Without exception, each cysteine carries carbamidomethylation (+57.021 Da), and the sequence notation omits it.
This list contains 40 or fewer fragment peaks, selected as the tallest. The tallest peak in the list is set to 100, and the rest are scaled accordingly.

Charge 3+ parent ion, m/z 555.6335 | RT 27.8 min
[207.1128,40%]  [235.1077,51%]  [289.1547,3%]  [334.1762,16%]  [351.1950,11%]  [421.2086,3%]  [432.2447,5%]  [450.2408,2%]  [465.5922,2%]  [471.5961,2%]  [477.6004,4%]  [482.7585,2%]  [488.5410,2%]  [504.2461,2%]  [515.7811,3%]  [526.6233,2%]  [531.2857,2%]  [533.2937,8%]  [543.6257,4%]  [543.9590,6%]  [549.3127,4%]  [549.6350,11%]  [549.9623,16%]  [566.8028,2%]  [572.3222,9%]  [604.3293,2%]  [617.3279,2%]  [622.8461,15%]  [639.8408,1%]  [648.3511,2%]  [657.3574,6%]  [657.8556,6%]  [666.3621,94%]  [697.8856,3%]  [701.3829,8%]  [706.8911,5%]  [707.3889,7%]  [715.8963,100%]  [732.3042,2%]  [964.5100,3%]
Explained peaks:
y14(2+): 715.8963
y13(2+): 666.3621
b2: 235.1077
a2: 207.1128
b3: 334.1762
parent-17(3+): 549.9623
y12(2+): 622.8461
parent-18(3+): 549.6350
y7(2+): 351.1950
y11(2+): 572.3222
y5: 533.2937
y7: 701.3829
y14-17(2+): 707.3889
y13-18(2+) 13C: 657.8556
y13-18(2+): 657.3574
y14-18(2+): 706.8911
y4: 432.2447
y14(3+): 477.6004
b9: 964.5100
y10(2+): 515.7811
b4: 421.2086
b10(2+): 531.2857
b12(2+): 617.3279
b11(2+): 566.8028
b9(2+): 482.7585
y6: 604.3293
y15(3+): 526.6233
b5-18: 504.2461
Ranking:
#1 SFVSTLKSNPATPTSK, firm
Modified residues: none
Formula: C73H121N19O25
Precursor error: +0.3 ppm
Bonds covered: 10 of 15
Residues whose order the peaks leave open: K7-N9, P13-K16

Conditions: Sample details: run type: standard. Fragmentation = HCD. Sample: chemically synthesised peptides.